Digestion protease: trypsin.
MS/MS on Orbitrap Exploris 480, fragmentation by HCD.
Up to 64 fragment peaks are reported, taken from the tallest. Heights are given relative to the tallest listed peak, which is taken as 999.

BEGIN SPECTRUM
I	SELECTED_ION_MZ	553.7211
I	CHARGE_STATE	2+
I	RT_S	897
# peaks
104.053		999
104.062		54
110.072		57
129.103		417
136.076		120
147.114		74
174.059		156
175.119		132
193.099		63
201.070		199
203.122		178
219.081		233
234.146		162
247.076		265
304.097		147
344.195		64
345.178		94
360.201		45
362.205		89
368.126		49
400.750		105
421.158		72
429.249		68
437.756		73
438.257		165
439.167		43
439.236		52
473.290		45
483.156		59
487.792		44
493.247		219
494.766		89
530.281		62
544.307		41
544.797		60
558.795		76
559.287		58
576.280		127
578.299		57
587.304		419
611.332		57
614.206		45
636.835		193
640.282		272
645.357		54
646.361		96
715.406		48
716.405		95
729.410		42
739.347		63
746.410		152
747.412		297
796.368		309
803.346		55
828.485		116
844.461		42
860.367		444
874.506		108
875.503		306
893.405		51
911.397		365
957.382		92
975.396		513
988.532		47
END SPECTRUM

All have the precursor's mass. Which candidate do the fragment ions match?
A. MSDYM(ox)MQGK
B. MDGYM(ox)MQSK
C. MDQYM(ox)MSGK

Candidate B: MDGYM(ox)MQSK. Series b and y, matched ions: 3 for A, 10 for B and 4 for C.

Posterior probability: 95%
Labelled peaks: 104.053 M immonium | 975.396 y8 | 860.367 y7 | 129.103 y1-H2O | 911.397 y8-CH4SO | 796.368 y7-CH4SO | 640.282 y5 | 247.076 b2 | 219.081 a2 | 493.247 y4 | 234.146 y2 | 304.097 b3 | 576.280 y5-CH4SO | 136.076 Y immonium | 345.178 y3-NH3 | 957.382 y8-H2O | 362.205 y3 | 147.114 y1 | 344.195 y3-H2O | 739.347 y6-CH4SO | 483.156 int(DGYM(ox)) | 803.346 y6 | 368.126 int(GYM(ox))
Looks chimeric with: VKKEETIIVGGAGSQDKINAR/4 at m/z 554.06, with 175.119 y1 | 360.201 y3 | 715.406 b6 | 716.405 y6 | 828.485 b7